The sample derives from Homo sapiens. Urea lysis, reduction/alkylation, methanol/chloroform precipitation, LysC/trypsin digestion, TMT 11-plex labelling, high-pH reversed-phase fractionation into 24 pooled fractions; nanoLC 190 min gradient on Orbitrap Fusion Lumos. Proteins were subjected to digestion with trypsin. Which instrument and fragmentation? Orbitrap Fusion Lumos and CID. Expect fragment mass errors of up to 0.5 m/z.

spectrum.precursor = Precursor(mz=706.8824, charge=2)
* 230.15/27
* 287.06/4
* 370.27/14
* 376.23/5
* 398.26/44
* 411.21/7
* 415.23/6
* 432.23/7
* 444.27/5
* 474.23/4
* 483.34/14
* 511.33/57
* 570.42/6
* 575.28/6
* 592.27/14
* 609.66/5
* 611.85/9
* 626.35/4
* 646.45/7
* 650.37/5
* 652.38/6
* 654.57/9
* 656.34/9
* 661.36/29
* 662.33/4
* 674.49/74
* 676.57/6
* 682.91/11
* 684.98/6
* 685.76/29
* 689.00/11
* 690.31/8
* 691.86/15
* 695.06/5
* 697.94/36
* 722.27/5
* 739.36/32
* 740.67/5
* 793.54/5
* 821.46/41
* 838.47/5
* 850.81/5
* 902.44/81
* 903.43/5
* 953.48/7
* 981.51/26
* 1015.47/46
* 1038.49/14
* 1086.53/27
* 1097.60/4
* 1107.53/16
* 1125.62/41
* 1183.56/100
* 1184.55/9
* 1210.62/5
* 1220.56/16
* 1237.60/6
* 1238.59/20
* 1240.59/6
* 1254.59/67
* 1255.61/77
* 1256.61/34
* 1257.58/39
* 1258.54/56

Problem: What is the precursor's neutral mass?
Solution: 1411.750 Da. Working: subtract the proton mass 1.00728 from the m/z, then multiply by 2.

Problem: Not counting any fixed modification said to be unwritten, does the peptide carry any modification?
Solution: Yes. Modification entry: a TMT 6/10/11-plex tag on the N-terminus and carbamidomethylation on C6.

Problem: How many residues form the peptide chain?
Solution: It has 10 residues.

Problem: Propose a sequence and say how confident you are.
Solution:
  (+229.16)-PALYFC(+57.02)GSIR (near certain, 99%)

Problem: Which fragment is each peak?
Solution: [(432.23, "y4+"), (592.27, "y5+"), (739.36, "y6+"), (902.44, "y7+"), (1015.47, "y8+"), (1086.53, "y9+"), (398.26, "b2+"), (511.33, "b3+"), (674.49, "b4+"), (821.46, "b5+"), (981.51, "b6+"), (1038.49, "b7+"), (1125.62, "b8+"), (1238.59, "b9+"), (415.23, "y4-NH3+"), (575.28, "y5-NH3+"), (722.27, "y6-NH3+"), (656.34, "b4-H2O+"), (1107.53, "b8-H2O+"), (1220.56, "b9-H2O+"), (370.27, "a2+"), (483.34, "a3+"), (646.45, "a4+"), (793.54, "a5+"), (953.48, "a6+"), (1097.60, "a8+"), (1210.62, "a9+"), (697.94, "parent-H2O++"), (903.43, "y7+ isotope")]